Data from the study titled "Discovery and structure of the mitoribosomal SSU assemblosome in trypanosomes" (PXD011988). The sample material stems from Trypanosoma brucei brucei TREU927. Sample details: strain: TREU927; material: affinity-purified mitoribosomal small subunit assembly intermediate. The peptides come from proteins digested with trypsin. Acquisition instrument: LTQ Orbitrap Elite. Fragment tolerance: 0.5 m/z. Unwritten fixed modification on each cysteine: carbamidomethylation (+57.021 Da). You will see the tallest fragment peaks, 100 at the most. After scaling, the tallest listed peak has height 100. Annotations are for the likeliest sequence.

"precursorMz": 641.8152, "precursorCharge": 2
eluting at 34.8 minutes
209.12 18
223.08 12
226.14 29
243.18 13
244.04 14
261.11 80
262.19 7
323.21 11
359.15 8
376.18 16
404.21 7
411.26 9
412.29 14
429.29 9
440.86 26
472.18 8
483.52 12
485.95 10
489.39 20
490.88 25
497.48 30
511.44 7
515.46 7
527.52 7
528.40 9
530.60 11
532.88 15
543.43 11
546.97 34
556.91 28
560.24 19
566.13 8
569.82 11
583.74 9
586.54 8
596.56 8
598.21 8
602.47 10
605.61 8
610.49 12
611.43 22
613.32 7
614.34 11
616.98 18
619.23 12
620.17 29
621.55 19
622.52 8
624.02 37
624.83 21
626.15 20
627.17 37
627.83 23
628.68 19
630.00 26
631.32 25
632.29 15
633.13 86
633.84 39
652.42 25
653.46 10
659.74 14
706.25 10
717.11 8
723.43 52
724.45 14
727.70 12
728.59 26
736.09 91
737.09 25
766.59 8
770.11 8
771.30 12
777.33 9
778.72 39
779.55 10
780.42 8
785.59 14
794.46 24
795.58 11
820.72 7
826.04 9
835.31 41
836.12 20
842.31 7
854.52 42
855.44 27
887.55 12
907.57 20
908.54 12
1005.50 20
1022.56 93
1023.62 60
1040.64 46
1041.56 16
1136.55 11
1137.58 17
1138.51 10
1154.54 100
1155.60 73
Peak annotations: 261.11 [y2] | 376.18 [y3] | 489.39 [y4] | 652.42 [y5] | 723.43 [y6] | 854.52 [y7] | 1040.64 [y8] | 1154.54 [y9] | 243.18 [b2] | 429.29 [b3] | 560.24 [b4] | 631.32 [b5] | 794.46 [b6] | 907.57 [b7] | 1022.56 [b8] | 1136.55 [b9] | 472.18 [y4-NH3] | 1137.58 [y9-NH3] | 226.14 [b2-NH3] | 411.26 [b3-H2O] | 412.29 [b3-NH3] | 613.32 [b5-H2O] | 614.34 [b5-NH3] | 1005.50 [b8-NH3] | 633.13 [precursor-H2O++] | 653.46 [y5 isotope] | 724.45 [y6 isotope] | 795.58 [b6 isotope] | 855.44 [y7 isotope] | 908.54 [b7 isotope] | 1023.62 [b8 isotope] | 1041.56 [y8 isotope] | 1138.51 [y9-NH3 isotope] | 1155.60 [y9 isotope]
Suggested sequence: KNWMAYLDNK
Match probability: 99%
PTMs: none
Molecular formula: C58H87N15O16S
Monoisotopic mass: 1281.6176 Da
Explained intensity: 48%
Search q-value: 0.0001
Source protein: Uncharacterized protein (Tb07.22O10.790, Q57XL2)
Residues: 244-253
Organism: Trypanosoma brucei
Precursor neutral mass: 1281.616 Da